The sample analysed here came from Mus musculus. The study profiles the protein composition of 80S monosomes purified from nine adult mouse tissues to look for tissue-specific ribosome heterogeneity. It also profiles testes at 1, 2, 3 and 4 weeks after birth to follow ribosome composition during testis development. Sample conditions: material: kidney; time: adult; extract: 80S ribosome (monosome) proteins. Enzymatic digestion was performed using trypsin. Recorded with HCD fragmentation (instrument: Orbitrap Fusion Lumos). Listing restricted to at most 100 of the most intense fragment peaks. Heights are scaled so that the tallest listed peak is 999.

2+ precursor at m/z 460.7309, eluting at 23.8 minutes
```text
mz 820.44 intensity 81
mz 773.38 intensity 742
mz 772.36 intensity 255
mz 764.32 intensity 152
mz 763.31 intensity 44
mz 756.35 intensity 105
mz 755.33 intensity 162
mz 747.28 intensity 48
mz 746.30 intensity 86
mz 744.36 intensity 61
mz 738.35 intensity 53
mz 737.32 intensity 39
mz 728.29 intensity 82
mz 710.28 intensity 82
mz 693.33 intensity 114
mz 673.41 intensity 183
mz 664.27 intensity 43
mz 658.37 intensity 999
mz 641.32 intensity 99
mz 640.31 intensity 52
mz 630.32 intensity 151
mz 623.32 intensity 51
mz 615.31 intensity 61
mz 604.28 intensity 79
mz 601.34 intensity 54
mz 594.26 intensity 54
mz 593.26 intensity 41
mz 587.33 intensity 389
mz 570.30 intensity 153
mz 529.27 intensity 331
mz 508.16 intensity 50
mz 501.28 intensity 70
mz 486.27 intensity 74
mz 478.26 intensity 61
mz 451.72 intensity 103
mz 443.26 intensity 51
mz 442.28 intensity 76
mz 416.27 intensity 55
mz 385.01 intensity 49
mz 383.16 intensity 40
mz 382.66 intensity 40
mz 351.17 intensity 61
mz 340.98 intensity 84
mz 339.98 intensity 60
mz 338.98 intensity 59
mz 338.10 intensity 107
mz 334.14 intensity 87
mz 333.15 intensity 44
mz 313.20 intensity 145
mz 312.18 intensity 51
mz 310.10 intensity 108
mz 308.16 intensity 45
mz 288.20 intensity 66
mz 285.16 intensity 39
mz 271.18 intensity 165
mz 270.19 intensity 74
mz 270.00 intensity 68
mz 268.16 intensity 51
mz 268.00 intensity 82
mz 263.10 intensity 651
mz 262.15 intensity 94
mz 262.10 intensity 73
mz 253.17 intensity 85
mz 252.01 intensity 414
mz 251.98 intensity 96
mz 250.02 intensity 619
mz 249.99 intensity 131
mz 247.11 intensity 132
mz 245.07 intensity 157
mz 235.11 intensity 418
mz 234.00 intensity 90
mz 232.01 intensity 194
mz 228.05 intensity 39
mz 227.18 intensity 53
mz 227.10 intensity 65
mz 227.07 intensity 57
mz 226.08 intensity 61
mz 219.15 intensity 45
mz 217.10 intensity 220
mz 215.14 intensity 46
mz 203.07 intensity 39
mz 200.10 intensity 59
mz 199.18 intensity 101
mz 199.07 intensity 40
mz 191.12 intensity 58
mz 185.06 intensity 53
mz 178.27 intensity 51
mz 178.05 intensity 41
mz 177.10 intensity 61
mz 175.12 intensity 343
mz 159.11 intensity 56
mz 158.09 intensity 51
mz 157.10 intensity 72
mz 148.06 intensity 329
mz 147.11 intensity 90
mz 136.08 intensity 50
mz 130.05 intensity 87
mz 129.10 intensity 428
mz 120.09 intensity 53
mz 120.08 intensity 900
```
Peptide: FDAQGNLR
How sure: secure, 98%
Monoisotopic mass: 919.4512 Da
Precursor mass error: -4.3 ppm
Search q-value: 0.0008
Organism: Mus musculus
Peak annotations:
- imm(F), 120.08
- y1-NH3, 158.09
- y1, 175.12
- a2, 235.11
- b2, 263.10
- y2-H2O, 270.19
- y2-NH3, 271.18
- y2, 288.20
- b3, 334.14
- y5-NH3, 570.30
- y5, 587.33
- y6, 658.37
- y7, 773.38